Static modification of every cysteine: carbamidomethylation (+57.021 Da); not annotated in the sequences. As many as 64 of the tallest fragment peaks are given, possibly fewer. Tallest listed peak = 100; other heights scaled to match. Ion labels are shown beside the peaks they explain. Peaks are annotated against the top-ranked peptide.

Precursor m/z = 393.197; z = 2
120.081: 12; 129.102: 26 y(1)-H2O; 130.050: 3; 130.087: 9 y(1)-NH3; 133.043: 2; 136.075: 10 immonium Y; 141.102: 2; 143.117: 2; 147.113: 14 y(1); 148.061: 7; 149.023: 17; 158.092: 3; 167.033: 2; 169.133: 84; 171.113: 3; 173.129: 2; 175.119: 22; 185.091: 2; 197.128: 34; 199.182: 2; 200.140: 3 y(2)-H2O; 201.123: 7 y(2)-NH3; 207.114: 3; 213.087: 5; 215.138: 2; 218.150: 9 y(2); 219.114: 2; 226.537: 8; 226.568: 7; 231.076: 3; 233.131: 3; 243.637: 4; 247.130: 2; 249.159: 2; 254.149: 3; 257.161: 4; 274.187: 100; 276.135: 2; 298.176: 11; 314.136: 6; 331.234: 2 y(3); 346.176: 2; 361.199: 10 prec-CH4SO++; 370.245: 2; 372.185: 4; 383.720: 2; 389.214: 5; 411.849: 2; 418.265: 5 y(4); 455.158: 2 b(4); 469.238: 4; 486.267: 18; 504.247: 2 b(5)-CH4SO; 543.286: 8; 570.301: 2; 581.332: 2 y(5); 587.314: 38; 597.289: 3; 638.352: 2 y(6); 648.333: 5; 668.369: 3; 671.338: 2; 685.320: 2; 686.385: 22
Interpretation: M[Oxidation]GYSIAK 0.90
Chemical formula: C34H56N8O11S; Theoretical neutral mass: 784.3789 Da; From protein: Coenzyme A biosynthesis bifunctional protein CoaBC (coaBC, A0AAE5XBG9); Residues: 210-216; Observed mass: 784.379 Da; Order not shown by the fragments: none

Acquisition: Sample: Fervidobacterium changbaicum. The sample: strain: CBS-1; genome: CP026721. Proteins were proteolysed with trypsin. Instrument of acquisition: Orbitrap Exploris 480.